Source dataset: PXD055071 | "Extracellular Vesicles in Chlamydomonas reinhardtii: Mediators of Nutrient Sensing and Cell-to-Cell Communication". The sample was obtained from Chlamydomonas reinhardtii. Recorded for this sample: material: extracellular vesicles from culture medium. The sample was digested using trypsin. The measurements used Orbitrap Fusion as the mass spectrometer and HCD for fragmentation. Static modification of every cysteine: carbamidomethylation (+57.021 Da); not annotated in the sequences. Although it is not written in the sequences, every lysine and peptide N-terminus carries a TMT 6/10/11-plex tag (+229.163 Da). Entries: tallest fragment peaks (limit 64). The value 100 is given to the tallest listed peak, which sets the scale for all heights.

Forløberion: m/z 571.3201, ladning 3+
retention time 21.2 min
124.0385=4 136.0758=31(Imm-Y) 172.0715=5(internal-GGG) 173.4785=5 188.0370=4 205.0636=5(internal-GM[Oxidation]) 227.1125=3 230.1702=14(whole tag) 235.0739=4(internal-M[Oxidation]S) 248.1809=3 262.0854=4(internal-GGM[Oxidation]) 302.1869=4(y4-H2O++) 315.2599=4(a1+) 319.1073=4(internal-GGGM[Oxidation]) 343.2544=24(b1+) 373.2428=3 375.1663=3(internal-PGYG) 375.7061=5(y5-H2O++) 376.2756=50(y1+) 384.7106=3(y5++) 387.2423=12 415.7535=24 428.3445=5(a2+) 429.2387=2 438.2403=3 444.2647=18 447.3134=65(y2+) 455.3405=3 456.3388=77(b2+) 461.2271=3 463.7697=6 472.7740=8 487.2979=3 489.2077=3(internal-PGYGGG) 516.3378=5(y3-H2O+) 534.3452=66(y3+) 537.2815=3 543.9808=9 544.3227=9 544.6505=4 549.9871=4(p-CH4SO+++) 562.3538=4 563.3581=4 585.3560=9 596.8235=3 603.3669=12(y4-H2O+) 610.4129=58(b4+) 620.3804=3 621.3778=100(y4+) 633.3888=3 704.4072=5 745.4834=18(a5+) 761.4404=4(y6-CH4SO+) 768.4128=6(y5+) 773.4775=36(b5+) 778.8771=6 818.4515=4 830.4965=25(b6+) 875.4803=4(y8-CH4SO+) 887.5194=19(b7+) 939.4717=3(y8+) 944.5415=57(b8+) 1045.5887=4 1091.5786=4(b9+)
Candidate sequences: {"IIPGYGGGM[Oxidation]SSAK": 0.99}
Theoretical neutral mass: 1710.9380 Da; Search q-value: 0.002; Source protein: Uncharacterized protein (CHLRE_06g294950v5, A0A2K3DQI2); Location: 258-270; Protein's organism: Chlamydomonas reinhardtii; Neutral mass: 1710.938 Da